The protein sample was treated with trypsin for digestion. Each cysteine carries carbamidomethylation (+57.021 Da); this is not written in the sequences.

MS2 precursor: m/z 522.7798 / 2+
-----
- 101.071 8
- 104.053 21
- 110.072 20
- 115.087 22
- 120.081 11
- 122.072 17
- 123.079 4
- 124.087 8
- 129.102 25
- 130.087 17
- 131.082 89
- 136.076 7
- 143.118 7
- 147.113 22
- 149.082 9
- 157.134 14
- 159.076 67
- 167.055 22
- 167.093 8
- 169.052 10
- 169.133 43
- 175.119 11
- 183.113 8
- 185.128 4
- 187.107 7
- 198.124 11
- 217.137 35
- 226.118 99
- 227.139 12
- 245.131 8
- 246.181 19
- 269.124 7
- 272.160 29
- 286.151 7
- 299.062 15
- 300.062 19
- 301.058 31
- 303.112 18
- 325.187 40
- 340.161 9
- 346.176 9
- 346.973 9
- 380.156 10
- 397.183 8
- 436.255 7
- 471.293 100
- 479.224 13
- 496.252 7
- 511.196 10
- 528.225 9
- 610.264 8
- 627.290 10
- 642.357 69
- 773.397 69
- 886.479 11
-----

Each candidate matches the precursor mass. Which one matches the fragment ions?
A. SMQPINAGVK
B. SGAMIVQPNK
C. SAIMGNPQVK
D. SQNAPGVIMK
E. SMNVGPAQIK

C
Count the b and y ions that match: 2 for A, 1 for B, 8 for C, 1 for D and 1 for E.

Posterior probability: 99%
Matched peaks: 101.071 -> imm. Q, 104.053 -> imm. M, 129.102 -> y1-H2O, 130.087 -> y1-NH3, 131.082 -> a2, 147.113 -> y1, 157.134 -> internal AI-CO, 159.076 -> b2, 185.128 -> internal AI, 198.124 -> internal PQ-CO, 217.137 -> internal IM-CO, 226.118 -> internal PQ, 245.131 -> internal IM, 246.181 -> y2, 269.124 -> internal GNP, 272.160 -> b3, 303.112 -> internal MGN, 325.187 -> internal PQV, 340.161 -> internal NPQ, 397.183 -> internal GNPQ, 471.293 -> y4, 642.357 -> y6, 773.397 -> y7, 886.479 -> y8